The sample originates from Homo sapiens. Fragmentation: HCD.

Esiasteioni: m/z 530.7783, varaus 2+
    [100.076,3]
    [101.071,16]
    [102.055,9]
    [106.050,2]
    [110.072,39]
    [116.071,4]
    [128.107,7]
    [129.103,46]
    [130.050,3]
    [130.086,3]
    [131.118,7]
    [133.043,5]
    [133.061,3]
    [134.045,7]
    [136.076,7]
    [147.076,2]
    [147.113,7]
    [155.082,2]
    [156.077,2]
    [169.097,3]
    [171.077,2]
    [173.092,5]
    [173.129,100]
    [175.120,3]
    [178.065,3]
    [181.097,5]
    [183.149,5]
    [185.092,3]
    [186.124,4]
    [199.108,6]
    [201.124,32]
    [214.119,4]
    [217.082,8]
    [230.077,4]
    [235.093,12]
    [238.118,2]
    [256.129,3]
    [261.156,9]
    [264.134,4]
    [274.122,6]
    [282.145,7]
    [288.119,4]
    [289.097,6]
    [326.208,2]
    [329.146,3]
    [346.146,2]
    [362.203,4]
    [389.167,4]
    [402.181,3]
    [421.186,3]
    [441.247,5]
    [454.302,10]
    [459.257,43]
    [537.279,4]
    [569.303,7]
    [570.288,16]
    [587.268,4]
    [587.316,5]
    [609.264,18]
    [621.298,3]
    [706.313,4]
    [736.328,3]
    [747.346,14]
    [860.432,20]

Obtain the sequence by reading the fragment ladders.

The precursor at m/z 530.7783, charge 2+, has a neutral mass of 1059.542 Da.

Reading the y ions from the C-terminus, with water plus a proton (19.018) as the start:
y1 147.113: +128.095 = K
y? 261.156: +114.043 = a mass that would fit N, or G + G
y? 362.203: +101.047 = T
y? 459.257: +97.054 = P
y? 587.316: +128.059 = Q
y? 747.346: +160.030 = C(+57.02)
y? 860.432: +113.086 = L/I
From the last y ion up to MH+: 200.12 = a mass that would fit L/I + S, or T + V

These singly charged ions give only part of the sequence: [gap 200.12]LC[Carbamidomethyl]QPT[gap 114.043]K. L is written for L/I.

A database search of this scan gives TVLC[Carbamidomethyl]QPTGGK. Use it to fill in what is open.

200.12 Da is TV, whose residues add up to 200.116.
114.043 Da is GG, whose residues add up to 114.043.
Peptide mass: 1059.538 Da (calculated).

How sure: confident
Labelled peaks: 101.07 [imm. Q] | 129.10 [y1-H2O] | 130.09 [y1-NH3] | 133.04 [imm. C(cam)] | 147.11 [y1] | 173.13 [a2] | 181.10 [int PT-H2O] | 186.12 [y2-H2O] | 199.11 [int PT] | 201.12 [b2] | 238.12 [int PTG-H2O] | 256.13 [int PTG] | 261.16 [y3] | 274.12 [int LC[Carbamidomethyl]] | 289.10 [int C[Carbamidomethyl]Q] | 362.20 [y4] | 402.18 [int LC[Carbamidomethyl]Q] | 441.25 [y5-H2O] | 459.26 [y5] | 569.30 [y6-H2O] | 570.29 [y6-NH3] | 587.32 [y6] | 747.35 [y7] | 860.43 [y8]